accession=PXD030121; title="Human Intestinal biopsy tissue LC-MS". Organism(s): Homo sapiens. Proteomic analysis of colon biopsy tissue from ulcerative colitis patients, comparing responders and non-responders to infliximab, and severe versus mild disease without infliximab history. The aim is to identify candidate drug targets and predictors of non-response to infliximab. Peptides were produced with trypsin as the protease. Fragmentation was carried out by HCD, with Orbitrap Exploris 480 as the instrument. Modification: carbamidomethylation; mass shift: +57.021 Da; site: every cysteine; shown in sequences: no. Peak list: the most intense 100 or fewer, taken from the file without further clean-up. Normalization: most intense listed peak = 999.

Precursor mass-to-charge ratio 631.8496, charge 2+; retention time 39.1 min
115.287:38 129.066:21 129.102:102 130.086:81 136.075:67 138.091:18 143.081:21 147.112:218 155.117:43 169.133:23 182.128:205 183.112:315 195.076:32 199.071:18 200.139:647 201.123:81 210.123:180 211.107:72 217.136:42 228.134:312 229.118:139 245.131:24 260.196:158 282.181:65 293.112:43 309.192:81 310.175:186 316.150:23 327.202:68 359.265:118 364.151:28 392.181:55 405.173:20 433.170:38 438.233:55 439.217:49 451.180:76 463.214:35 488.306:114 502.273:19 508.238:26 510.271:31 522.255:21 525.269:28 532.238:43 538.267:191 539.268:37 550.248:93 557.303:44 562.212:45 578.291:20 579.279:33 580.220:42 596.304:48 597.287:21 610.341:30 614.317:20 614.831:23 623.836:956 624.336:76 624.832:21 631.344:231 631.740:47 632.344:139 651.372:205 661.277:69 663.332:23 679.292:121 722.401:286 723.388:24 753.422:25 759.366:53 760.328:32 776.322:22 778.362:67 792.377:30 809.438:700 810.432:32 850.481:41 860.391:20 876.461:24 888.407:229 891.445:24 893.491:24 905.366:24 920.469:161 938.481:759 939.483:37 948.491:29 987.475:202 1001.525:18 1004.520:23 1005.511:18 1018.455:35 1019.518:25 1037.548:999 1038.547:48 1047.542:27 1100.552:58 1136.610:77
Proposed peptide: AAVQK(carb)AIPMYK, probability 0.40
Peak assignments: y1 at 147.11, y4 at 538.27, y2 at 310.18, y1-H2O at 129.10, y1-NH3 at 130.09, immonium Y at 136.08, y4 13C at 539.27, y7-NH3 at 876.46, y7 at 893.49, y8-NH3 at 1004.52, b2 at 143.08